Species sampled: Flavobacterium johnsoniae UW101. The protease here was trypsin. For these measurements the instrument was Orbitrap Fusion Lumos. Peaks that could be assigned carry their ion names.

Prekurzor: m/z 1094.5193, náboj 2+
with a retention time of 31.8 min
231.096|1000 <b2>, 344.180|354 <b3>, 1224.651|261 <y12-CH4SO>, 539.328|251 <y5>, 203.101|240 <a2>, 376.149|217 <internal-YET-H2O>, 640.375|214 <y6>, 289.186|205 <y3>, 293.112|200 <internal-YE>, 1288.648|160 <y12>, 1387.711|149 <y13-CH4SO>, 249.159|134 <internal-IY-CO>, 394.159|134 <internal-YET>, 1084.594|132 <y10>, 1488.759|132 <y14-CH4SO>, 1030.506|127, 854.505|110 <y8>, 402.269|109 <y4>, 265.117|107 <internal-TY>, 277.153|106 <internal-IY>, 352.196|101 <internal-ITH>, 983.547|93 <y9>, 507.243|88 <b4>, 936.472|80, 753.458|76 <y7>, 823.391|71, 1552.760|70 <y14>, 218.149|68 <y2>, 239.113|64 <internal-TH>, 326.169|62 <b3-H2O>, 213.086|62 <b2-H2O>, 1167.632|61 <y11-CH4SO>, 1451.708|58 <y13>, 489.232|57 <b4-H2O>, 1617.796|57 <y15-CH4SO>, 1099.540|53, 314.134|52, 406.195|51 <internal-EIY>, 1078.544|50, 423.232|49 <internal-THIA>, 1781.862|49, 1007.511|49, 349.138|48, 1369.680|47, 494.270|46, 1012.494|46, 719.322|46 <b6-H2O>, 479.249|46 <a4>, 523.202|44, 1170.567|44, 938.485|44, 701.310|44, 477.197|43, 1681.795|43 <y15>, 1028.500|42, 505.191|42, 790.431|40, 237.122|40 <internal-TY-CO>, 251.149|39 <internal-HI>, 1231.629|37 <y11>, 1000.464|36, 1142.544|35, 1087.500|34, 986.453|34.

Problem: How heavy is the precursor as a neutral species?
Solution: Subtract 1.00728 from the m/z and multiply the result by 2: 2187.024 Da.

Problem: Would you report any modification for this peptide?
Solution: Yes, the peptide has oxidation on M9.

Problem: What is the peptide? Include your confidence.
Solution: TEIYETYGM(ox)TETITHIAAK 0.99